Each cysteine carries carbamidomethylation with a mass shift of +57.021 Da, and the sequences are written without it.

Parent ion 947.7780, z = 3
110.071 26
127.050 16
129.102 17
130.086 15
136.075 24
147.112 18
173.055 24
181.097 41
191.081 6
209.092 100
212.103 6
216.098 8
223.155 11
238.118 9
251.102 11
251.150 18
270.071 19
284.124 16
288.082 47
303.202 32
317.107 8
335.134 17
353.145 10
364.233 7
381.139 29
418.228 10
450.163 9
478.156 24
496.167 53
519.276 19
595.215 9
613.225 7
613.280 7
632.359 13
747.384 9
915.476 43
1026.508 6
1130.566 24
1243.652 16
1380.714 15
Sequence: [Gln->pyro-Glu]-QPGDDYSNDLM[Oxidation]LLHLSQPADITDGVK (0.99)
Modified residues: cyclisation to pyroglutamate on the N-terminus and oxidation on M11
Formula: C122H189N31O45S
Precursor mass error: -1.9 ppm
Cleavages seen: 13 of 25
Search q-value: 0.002
Precursor neutral mass: 2840.312 Da
Order not shown by the fragments: Q1-P2, G3-D4, Y6-L13, S16-Q17, P18-A19, G24-V25
Fragment matches: b(2) 209.092; b(5) 496.167; int. GDD 288.082; y(9) 915.476; a(2) 181.097; y(3) 303.202; b(4) 381.139; imm. H 110.071; int. GD 173.055; b(5)-18 478.156; imm. Y 136.075; y(11) 1130.566; y(5) 519.276; y(1) 147.112; int. LH 251.150; y(1)-18 129.102; int. PAD 284.124; y(12) 1243.652; y(1)-17 130.086; y(13) 1380.714; y(6) 632.359; int. YS 251.102; int. LH-28 223.155; a(4) 353.145; y(4) 418.228; y(7) 747.384; a(3) 238.118; int. SND 317.107; int. SQ 216.098; int. PADITD 613.280; int. LLH 364.233; b(2)-18 191.081; y(10)-17 1026.508

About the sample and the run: Sample species: Rattus norvegicus. Sample details: method: nanoLC-MS/MS, data-dependent acquisition, label-free. The protein sample was treated with trypsin for digestion.